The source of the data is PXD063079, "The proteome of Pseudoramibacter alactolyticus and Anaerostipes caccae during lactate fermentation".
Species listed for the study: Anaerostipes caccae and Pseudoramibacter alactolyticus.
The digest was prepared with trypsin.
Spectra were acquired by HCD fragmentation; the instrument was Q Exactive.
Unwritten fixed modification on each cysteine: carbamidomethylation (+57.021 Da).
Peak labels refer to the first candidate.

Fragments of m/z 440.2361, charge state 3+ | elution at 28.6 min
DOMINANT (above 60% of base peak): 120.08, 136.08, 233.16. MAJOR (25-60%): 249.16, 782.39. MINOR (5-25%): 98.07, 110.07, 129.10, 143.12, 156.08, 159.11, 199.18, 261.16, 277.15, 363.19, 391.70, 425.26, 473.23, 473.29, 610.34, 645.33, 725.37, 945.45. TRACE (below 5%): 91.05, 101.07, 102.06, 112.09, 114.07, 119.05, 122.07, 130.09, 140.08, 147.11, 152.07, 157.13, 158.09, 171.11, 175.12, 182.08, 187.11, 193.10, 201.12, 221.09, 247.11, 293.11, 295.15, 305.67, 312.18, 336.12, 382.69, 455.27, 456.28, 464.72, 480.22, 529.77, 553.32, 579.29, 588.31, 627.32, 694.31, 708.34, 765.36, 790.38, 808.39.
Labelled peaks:
| m/z | ion |
|---|---|
| 156.08 | y(1) |
| 312.18 | y(2) |
| 425.26 | y(3) |
| 553.32 | y(4) |
| 610.34 | y(5) |
| 305.67 | y(5)^2+ |
| 725.37 | y(6) |
| 363.19 | y(6)^2+ |
| 782.39 | y(7) |
| 391.70 | y(7)^2+ |
| 945.45 | y(8) |
| 473.23 | y(8)^2+ |
| 529.77 | y(9)^2+ |
| 261.16 | b(2) |
| 295.15 | y(2)-NH3 |
| 708.34 | y(6)-NH3 |
| 765.36 | y(7)-NH3 |
| 464.72 | y(8)-NH3^2+ |
| 233.16 | a(2) |
| 193.10 | internal-YG-CO |
| 221.09 | internal-YG |
| 249.16 | internal-IY-CO |
| 277.15 | internal-IY |
| 336.12 | internal-YGN[+0.9840] |
| 455.27 | internal-GQIR |
| 101.07 | Q immonium |
| 110.07 | H immonium |
| 112.09 | R-NH3 immonium |
| 120.08 | F immonium |
| 136.08 | Y immonium |
Ranking:
1. FIIYGN[+0.9840]GQIRH: 99%
Modifications: deamidation on N6
Formula: C61H91N17O16
Theoretical neutral mass: 1317.6830 Da
Error: +2.7 ppm
Cleavages seen: 9 of 10
From protein: Gamma-glutamyl phosphate reductase (proA, B0MDN2)
Species: Anaerostipes caccae
Observed mass: 1317.686 Da